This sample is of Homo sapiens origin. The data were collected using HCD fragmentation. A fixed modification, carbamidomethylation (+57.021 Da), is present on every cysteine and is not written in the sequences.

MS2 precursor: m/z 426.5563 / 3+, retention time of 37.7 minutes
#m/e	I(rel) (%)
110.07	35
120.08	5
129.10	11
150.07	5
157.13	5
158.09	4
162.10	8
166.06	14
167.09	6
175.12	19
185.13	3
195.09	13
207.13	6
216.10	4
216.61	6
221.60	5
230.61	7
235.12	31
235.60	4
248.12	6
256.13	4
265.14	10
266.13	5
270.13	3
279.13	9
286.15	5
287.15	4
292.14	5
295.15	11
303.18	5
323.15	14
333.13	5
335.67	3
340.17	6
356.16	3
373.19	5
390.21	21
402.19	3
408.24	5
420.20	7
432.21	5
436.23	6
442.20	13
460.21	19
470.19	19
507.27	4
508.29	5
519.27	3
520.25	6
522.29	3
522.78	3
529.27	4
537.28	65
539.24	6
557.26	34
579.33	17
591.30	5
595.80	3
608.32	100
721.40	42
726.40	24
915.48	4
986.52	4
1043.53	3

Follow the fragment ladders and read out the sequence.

Precursor neutral mass is 1276.647 Da (m/z 426.5563, charge state 3+).

In the y series, reading runs from the C-terminus and begins at water plus a proton (19.018):
y1 175.12: +156.10 = R
y2 303.18: +128.06 = Q
y3 390.21: +87.03 = S
y4 537.28: +147.07 = F
y5 608.32: +71.04 = A
y6 721.40: +113.08 = L/I
y8 915.48: +194.08 = a gap (could be G + H, in either order)
y9 986.52: +71.04 = A
y10 1043.53: +57.01 = G
From the last y ion to the intact peptide (MH+): 234.12 = a gap (could be H + P, in either order)

Reading from the N-terminal end, the b series starts at a proton (1.007):
b2 235.12: +234.11 = a gap (could be A + Y, or F + S, or H + P, in either order)
b3 292.14: +57.02 = G
b? 420.20: +128.06 = a gap (could be Q, or A + G, in either order)
b? 557.26: +137.06 = H

Between the cleavages of b 420.20 and y 915.48, by the precursor mass: 57.02 = G

These singly charged ions give only part of the sequence: [234.11 Da]GAGHLAFSQR. Leu and Ile weigh the same, so both are written L.

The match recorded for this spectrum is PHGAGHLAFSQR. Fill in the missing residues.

The gap of 234.11 is PH, calculated 234.112.
Total: 1276.643 Da calculated, 1276.647 Da from the precursor.

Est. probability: 0.99
Marked peaks:
  608.32 y5
  537.28 y4
  721.40 y6
  110.07 imm(H)
  557.26 b6
  235.12 b2
  390.21 y3
  175.12 y1
  323.15 int(HGAG)
  195.09 int(HG)
  279.13 b6 2+
  420.20 b5
  167.09 int(HG-CO)
  207.13 a2
  520.25 y4-NH3
  157.13 int(LA-CO)
  120.08 imm(F)
  373.19 y3-NH3
  286.15 y2-NH3
  266.13 int(HGA)
  292.14 b3
  303.18 y2
  216.10 int(SQ)
  986.52 y9
  915.48 y8
  158.09 y1-NH3
  529.27 a6
  1043.53 y10
  270.13 b6-H2O 2+
  185.13 int(LA)
  402.19 b5-H2O
  335.67 b7 2+
  519.27 y4-H2O